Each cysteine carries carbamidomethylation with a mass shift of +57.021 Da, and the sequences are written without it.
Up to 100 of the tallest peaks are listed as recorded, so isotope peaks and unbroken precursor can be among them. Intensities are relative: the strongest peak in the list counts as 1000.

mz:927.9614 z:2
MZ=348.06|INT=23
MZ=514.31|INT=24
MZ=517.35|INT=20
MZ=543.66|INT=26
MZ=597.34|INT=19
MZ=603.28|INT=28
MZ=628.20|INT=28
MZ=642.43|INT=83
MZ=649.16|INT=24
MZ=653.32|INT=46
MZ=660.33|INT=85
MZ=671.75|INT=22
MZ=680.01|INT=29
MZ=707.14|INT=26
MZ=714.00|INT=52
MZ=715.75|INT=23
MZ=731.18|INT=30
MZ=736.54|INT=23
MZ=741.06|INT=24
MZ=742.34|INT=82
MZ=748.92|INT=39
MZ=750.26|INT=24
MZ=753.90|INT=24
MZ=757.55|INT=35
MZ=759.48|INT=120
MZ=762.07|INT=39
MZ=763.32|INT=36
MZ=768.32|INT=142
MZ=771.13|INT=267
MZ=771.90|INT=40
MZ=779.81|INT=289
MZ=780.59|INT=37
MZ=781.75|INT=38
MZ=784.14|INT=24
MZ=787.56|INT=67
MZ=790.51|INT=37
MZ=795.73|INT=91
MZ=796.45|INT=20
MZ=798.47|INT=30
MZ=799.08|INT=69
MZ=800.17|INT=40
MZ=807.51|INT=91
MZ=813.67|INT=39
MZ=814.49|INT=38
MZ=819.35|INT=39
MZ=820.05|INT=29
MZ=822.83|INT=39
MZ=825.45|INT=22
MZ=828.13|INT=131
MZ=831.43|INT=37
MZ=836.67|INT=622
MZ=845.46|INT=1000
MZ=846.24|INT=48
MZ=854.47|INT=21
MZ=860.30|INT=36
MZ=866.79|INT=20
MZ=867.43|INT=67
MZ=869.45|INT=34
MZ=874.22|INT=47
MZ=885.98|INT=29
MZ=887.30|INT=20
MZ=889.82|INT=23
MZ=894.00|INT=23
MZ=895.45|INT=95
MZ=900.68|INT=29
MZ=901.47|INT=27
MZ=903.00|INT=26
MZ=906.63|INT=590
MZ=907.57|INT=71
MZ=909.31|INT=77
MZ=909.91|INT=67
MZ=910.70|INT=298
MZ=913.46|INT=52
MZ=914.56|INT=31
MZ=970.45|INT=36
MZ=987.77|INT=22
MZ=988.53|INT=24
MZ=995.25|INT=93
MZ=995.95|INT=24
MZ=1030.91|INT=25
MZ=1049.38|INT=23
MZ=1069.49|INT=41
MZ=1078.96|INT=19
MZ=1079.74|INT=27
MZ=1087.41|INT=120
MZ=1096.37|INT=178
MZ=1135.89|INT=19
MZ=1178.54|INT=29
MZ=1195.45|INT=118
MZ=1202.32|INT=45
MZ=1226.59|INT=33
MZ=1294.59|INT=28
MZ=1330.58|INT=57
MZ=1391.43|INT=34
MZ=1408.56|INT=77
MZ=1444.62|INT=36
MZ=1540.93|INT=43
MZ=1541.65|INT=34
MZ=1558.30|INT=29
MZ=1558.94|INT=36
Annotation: 653.32 -> y5; 768.32 -> y6 +D; 867.43 -> y7 +V; 995.25 -> y9 +AG; 1096.37 -> y10 +T; 1195.45 -> y11 +V; 1294.59 -> y12 +V; 1408.56 -> y13 +N; 828.13 -> y15^2 +FV; 348.06 -> b3 +EAF; 660.33 -> b6 +VNV; 759.48 -> b7 +V; 860.30 -> b8 +T; 988.53 -> b10 +AG; 1087.41 -> b11 +V; 1330.58 -> b13 +DK; 1444.62 -> b14 +N; 779.81 -> b15^2 +N; 845.46 -> b16^2 +M; 750.26 -> y6-H2O; 1178.54 -> y11-NH3; 642.43 -> b6-H2O; 742.34 -> b7-NH3; 913.46 -> b9-H2O; 970.45 -> b10-H2O; 1069.49 -> b11-H2O; 1541.65 -> b15-NH3; 914.56 -> b9-H2O+i
Interpretation: EAFVNVVTAGVDKNNMF [99%]
Mods: none
Elemental formula: C82H127N21O26S
Monoisotopic mass: 1853.8982 Da
Share of listed intensity explained: 42%
Protein's organism: Anaerotignum neopropionicum

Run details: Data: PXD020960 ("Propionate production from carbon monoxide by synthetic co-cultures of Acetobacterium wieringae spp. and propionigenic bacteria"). The study covers Acetobacterium wieringae and Anaerotignum neopropionicum DSM 3847. Recorded for this sample: strain: Acetobacterium wieringae strain JM + Anaerotignum neopropionicum DSM 3847; material: cell pellet; treatment: carbon monoxide with 20 mM acetate; medium: basal medium with 1 mM formate, 0.1 g/L yeast extract, 20 mM acetate, CO/N2/CO2 (50:30:20) headspace; time: day 4; extract: SDS lysate, in-gel trypsin digest; fraction: gel slice 1. Proteolysis: trypsin. Instrument: LTQ Orbitrap, CID. Fragment m/z values are accurate only to about 0.5.